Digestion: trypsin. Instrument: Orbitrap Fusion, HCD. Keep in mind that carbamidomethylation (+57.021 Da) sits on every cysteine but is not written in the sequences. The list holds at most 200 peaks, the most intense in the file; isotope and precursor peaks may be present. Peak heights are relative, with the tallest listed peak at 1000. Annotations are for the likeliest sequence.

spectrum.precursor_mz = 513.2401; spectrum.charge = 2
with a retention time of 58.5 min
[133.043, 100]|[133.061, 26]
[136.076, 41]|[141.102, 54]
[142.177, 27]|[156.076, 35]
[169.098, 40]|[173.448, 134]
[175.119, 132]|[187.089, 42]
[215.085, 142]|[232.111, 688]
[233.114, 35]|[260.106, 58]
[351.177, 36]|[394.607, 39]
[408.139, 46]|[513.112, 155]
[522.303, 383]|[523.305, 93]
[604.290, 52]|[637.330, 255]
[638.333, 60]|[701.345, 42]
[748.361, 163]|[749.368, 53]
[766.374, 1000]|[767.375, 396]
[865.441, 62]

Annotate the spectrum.
y1: 175.119
y4: 522.303
y5: 637.330
y6: 766.374
y7: 865.441
b2: 260.106
y6-H2O: 748.361
a1: 133.043
a2: 232.111
int. EDY: 408.139
imm(Y): 136.076
a2 isotope: 233.114
y4 isotope: 523.305
y5 isotope: 638.333
y6-H2O isotope: 749.368
y6 isotope: 767.375

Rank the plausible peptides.
CVEDYLAR (very high)

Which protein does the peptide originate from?
Transforming acidic coiled-coil-containing protein 3 (TACC3, Q9Y6A5), residues 749 to 756.

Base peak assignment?
m/z 766.374 represents y6, namely the last 6 residues (EDYLAR), charge 1+.

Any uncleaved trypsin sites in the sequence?
None present.